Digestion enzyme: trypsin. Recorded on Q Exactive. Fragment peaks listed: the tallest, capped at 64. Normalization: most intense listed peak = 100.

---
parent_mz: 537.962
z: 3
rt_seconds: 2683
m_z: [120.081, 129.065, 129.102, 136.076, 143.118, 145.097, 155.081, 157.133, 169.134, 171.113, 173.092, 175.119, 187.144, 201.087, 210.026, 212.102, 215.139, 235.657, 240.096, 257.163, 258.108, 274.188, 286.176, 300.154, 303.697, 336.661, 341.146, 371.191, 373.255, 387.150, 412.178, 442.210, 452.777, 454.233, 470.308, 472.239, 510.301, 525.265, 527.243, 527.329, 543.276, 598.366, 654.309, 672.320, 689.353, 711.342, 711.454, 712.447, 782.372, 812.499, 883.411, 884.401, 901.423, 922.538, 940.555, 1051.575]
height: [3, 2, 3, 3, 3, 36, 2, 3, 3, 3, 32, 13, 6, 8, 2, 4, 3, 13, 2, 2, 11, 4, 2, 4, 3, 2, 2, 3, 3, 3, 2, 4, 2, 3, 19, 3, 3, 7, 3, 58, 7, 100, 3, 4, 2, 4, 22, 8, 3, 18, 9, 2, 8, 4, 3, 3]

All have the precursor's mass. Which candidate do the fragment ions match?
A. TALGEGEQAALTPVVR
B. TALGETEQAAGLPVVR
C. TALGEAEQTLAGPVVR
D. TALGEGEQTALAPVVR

C fits best.

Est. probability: 99%
Ion assignments:
- 129.065: int AG
- 143.118: int LG-CO
- 145.097: a(2)
- 155.081: b(2)-H2O
- 171.113: int LG
- 173.092: b(2)
- 175.119: y(1)
- 187.144: int TL-CO
- 201.087: int EA
- 215.139: int TL
- 235.657: y(4)++
- 240.096: int EQ-H2O
- 257.163: y(2)-NH3
- 258.108: int EQ
- 274.188: y(2)
- 286.176: b(3)
- 300.154: int LGE
- 371.191: int ALGE
- 373.255: y(3)
- 387.150: int GEAE
- 454.233: b(5)-H2O
- 470.308: y(4)
- 472.239: b(5)
- 510.301: y(5)-NH3
- 525.265: b(6)-H2O
- 527.329: y(5)
- 543.276: b(6)
- 598.366: y(6)
- 654.309: b(7)-H2O
- 672.320: b(7)
- 711.454: y(7)
- 782.372: b(8)-H2O
- 812.499: y(8)
- 883.411: b(9)-H2O
- 884.401: b(9)-NH3
- 901.423: b(9)
- 922.538: y(9)-H2O
- 940.555: y(9)